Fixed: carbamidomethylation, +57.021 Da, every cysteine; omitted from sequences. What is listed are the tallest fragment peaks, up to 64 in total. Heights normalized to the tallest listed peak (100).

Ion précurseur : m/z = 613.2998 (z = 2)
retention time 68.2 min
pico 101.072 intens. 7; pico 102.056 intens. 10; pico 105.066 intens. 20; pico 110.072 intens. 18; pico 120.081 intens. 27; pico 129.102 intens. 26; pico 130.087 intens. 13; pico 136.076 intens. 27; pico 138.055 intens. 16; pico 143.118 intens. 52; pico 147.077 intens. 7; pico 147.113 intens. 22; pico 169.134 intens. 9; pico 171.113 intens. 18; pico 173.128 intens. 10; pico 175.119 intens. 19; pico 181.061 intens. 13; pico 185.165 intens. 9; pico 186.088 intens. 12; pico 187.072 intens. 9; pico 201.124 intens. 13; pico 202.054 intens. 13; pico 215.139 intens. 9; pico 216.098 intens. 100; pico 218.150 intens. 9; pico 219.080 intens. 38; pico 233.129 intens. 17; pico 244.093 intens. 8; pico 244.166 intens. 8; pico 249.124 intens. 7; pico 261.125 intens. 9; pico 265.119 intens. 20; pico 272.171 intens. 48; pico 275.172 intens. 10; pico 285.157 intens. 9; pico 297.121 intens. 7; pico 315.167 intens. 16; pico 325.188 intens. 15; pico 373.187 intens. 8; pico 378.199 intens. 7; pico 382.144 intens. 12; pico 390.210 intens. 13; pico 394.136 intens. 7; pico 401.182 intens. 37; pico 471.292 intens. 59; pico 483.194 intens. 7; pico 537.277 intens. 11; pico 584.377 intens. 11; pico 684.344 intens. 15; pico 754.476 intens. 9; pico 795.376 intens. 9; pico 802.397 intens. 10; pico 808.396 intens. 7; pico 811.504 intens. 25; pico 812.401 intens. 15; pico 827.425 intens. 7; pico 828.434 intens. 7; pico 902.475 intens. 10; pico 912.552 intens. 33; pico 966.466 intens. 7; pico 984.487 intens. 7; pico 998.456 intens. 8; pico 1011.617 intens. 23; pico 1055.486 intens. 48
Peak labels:
175.119: y1 +R
390.210: y3 +SQ
537.277: y4 +F
684.344: y5 +F
812.401: y6 +Q
998.456: y8 +GE
1055.486: y9 +G
171.113: b2 +AV
285.157: b4 +GG
373.187: y3-NH3
795.376: y6-NH3
143.118: a2
244.093: int(GGE)
101.072: immonium Q
102.056: immonium E
120.081: immonium F
Best hit: AVGGEQFFSQR, probability 99%
Formula: C54H80N16O17
Calculated monoisotopic mass: 1224.5887 Da
Explained intensity: 25%
Cleavage: one end was not made by the enzyme
Order not shown by the fragments: A1-V2, S9-Q10

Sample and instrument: The sample was digested using trypsin. For these spectra the fragmentation method was HCD.